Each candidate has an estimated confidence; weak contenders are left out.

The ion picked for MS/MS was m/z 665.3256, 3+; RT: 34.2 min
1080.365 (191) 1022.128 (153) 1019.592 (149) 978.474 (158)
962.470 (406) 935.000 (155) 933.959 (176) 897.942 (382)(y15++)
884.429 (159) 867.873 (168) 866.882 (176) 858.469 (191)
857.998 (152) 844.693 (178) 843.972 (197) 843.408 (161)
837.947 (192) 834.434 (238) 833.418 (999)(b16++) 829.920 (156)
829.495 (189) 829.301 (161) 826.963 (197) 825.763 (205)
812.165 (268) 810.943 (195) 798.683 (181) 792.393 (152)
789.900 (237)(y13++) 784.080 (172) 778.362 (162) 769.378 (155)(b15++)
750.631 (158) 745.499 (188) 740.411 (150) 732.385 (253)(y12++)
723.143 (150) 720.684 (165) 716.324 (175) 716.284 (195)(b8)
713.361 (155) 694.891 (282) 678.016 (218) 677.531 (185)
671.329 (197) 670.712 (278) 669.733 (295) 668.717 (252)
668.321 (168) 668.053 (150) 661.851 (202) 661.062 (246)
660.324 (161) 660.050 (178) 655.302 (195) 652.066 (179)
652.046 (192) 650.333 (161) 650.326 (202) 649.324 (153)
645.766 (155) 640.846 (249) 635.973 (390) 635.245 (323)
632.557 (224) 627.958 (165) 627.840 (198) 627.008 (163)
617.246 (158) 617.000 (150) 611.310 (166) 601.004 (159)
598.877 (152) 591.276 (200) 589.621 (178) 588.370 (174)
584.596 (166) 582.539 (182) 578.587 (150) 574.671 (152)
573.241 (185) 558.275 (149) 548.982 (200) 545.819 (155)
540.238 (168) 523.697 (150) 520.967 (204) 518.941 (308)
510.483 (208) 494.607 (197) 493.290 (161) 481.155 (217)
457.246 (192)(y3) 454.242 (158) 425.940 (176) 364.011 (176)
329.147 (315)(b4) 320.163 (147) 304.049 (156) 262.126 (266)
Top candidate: AGAESDGQFQFTGIKKYF (confidence 90%)
Modifications: none
Molecular formula: C92H132N22O28
Theoretical neutral mass: 1992.9581 Da
Share of listed intensity explained: 13%
Bonds covered: 7 of 17
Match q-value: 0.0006
Species: Mus musculus

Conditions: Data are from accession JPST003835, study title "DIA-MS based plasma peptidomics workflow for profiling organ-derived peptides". Sample source (organism): Mus musculus. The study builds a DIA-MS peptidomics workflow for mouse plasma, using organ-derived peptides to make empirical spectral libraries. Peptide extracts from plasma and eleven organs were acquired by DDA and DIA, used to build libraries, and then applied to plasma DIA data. Experimental condition: material: pancreas; extract: endogenous peptide extract. Enzyme field: none; sample not digested. Spectra from timsTOF HT.